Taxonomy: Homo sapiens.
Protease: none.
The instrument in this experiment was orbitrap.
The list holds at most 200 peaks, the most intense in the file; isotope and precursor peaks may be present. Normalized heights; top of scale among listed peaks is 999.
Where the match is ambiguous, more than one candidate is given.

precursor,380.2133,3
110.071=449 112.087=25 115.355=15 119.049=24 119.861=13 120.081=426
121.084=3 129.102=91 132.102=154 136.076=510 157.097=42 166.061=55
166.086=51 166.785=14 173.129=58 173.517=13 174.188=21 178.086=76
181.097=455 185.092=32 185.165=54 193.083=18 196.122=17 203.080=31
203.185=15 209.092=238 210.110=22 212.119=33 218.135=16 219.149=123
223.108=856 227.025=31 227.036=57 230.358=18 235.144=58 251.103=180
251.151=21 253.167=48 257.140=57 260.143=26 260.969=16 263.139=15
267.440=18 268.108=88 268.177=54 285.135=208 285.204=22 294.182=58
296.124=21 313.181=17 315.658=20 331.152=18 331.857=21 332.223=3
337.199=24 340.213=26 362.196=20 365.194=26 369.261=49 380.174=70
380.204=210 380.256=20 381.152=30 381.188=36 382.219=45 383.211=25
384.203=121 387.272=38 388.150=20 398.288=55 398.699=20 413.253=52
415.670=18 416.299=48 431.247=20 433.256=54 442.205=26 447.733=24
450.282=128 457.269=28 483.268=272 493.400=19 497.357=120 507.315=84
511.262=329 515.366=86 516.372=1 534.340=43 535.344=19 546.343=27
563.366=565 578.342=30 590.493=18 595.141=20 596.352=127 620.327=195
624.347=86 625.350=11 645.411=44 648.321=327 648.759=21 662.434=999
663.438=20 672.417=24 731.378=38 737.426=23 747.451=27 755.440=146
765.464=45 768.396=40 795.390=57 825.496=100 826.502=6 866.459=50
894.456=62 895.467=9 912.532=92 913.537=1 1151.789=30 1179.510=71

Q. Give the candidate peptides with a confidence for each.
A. EPSYVIRKF
Probability: 99%
Runners-up: n/a

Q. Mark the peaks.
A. {"662.434": "y5", "563.366": "y4", "136.076": "imm. Y", "120.081": "imm. F", "209.092": "b2-H2O", "450.282": "y3", "497.357": "VIRK internal", "825.496": "y6", "912.532": "y7", "294.182": "y2", "398.288": "IRK internal", "433.256": "y3-NH3", "413.253": "y6²⁺", "166.086": "y1", "369.261": "VIR internal", "645.411": "y5-NH3", "546.343": "y4-NH3", "112.087": "imm. R-NH3", "337.199": "y8³⁺", "296.124": "b3-H2O", "663.438": "y5 iso1", "826.502": "y6 iso1", "121.084": "imm. F iso1", "913.537": "y7 iso1"}